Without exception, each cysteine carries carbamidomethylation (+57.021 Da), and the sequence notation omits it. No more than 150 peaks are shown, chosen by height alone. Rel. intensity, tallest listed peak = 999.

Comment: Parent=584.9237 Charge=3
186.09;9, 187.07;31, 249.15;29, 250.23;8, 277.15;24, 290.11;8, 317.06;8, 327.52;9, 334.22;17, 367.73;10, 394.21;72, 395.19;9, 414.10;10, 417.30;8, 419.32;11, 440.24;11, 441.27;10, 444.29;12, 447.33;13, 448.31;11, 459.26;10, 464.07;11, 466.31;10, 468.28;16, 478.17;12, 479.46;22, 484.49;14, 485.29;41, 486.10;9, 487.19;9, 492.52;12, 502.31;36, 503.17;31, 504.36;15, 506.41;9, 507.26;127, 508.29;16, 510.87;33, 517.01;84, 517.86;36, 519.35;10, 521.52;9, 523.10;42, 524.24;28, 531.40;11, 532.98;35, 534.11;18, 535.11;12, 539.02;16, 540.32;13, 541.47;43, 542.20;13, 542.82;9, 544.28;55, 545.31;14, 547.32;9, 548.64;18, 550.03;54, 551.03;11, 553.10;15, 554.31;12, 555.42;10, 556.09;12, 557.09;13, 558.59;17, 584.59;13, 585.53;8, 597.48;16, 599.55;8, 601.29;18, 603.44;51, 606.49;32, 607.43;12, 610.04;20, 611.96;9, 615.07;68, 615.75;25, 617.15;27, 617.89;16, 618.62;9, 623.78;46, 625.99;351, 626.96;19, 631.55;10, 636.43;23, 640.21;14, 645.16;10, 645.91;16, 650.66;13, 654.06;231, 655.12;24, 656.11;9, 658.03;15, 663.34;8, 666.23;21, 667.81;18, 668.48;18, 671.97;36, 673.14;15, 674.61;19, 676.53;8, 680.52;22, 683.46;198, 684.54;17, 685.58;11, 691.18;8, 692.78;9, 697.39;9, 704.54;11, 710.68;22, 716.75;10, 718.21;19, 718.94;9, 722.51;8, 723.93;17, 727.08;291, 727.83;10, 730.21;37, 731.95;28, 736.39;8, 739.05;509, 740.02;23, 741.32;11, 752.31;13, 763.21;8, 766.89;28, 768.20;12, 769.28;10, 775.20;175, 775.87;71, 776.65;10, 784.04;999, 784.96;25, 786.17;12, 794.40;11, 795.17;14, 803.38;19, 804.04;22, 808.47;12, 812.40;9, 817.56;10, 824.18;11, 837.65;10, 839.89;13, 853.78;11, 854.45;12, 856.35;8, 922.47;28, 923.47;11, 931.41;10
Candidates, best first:
- GENSDYRYNFLSCK (prob. 0.99)
Error: -4.6 ppm; Cleavages seen: 9 of 13; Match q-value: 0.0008; Source protein: Palmitoyl thioesterase CPT1C (Cpt1c, Q8BGD5); Location: 772-785; Organism: Mus musculus; Precursor neutral mass: 1751.749 Da; Residues whose order the peaks leave open: G1-E2, R7-N9, S12-C13
Peaks accounted for: 784.04 (y12++), 625.99 (y9++), 727.08 (y11++), 654.06 (y5+), 683.46 (y10++), 775.20 (y12-H2O++ or y12-NH3++), 507.26 (y4+), 517.01 (y12-H2O+++), 394.21 (y3+), 544.28 (y8++), 623.78 (b10++), 187.07 (b2+), 655.12 (y5+ iso1), 680.52 (b11++), 804.04 (b13++), 666.23 (b6+), 508.29 (y4+ iso1), 395.19 (y3+ iso1)

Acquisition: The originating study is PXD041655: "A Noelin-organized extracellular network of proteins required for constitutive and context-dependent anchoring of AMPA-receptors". Species listed for the study: Mus musculus and Rattus norvegicus. The study asks how secreted Noelin (olfactomedin) proteins organize an extracellular network that anchors AMPA-type glutamate receptors. Solubilized brain membrane fractions from wild-type and Noelin knockout mice were affinity-purified with antibodies against Noelin-1, a His tag or the AMPA receptor subunits GluA1-4, and the co-purified proteins were identified by mass spectrometry. Protease used: trypsin. Fragmentation used: CID. Expect fragment mass errors of up to 0.5 m/z.